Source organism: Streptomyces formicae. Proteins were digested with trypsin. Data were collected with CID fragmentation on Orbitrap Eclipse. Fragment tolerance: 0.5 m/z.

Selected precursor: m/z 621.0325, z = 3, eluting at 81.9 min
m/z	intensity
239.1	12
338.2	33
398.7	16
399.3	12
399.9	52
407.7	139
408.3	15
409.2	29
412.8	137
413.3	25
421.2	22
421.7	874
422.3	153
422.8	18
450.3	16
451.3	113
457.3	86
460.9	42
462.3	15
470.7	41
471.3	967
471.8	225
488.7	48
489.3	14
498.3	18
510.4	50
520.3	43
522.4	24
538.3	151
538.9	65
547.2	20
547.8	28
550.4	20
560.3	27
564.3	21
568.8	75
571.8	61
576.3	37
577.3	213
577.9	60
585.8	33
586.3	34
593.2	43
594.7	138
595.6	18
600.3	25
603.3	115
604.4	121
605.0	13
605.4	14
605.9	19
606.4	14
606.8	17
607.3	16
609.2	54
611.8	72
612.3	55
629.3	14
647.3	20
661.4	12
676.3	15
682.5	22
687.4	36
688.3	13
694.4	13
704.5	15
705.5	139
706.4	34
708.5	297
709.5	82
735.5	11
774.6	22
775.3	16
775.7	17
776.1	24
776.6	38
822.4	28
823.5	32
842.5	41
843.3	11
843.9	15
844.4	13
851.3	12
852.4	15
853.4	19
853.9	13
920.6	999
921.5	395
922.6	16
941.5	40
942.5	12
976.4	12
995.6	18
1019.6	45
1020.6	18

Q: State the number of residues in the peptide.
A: The peptide is 14 residues long.

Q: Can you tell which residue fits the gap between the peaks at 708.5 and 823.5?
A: The step is 115.0; aspartate (D) has residue mass 115.0 and matches it.

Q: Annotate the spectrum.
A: y6 708.5; y7 823.5; y8 920.6; y8++ 460.9; y9 1019.6; y9++ 510.4; b3 604.4; b4 705.5; b5 842.5; b5++ 421.7; b6++ 471.3; b8++ 577.3; b10++ 682.5; b2-H2O 457.3; b4-H2O 687.4; b4-H2O 13C 688.3; b4 13C 706.4; y6 13C 709.5; b5 13C 843.3; y8 13C 921.5; y9 13C 1020.6

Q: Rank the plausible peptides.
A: [+304.2071]-AVETHVPDPLPLLR
Confidence: 99%

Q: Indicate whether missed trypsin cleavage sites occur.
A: No, none.

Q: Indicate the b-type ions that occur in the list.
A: b3, b4, b5, b6, b8 and b10.

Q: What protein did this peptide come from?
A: Thioesterase in siderophore biosynthesis gene cluster (KY5_7833c, A0A291QMA2), residues 179 to 192.